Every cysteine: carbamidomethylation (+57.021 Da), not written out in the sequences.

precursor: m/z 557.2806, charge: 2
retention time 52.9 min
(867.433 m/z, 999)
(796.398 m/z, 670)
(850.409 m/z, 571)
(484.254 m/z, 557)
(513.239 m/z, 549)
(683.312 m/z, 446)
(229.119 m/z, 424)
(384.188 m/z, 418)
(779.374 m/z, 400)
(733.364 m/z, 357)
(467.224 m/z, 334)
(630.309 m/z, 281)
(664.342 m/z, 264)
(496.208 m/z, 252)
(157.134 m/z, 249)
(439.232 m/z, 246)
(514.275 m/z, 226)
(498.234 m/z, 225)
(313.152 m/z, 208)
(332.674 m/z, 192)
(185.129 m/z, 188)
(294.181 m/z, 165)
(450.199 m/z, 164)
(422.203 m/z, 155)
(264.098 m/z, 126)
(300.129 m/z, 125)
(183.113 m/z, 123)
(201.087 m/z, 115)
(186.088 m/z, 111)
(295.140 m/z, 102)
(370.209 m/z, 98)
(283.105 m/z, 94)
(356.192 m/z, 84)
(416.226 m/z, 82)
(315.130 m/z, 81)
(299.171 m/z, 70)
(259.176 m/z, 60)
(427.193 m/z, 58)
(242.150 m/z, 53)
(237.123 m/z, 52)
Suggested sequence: ALGQNPTNAEV (99%)
Modified residues: none; Formula: C46H76N14O18; Precursor mass error: +0.4 ppm; Explained intensity: 64%; Bond coverage: 6 of 10; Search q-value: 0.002; Order not shown by the fragments: A1-L2, P6-N8, E10-V11
Marked peaks:
157.134: a(2)+
185.129: b(2)+
186.088: int GQ
201.087: int AE
229.119: y(2)-H2O+
242.150: b(3)+
295.140: int NPT-H2O
299.171: int LGQ
300.129: int GQN
313.152: int NPT
315.130: int NAE
370.209: b(4)+
384.188: int PTNA
427.193: int NPTN
467.224: b(5)-NH3+
484.254: b(5)+
630.309: y(6)+
664.342: b(7)-H2O+
779.374: b(8)-NH3+
796.398: b(8)+
850.409: b(9)-NH3+
867.433: b(9)+

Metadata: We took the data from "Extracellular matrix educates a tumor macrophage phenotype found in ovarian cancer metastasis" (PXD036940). Species sampled: Homo sapiens. Sample details: clinical group: ovarian cancer metastasis; extract: ECM enrichment, urea solubilization, trypsin digest. The peptides result from digestion with trypsin. Source instrument: Q Exactive.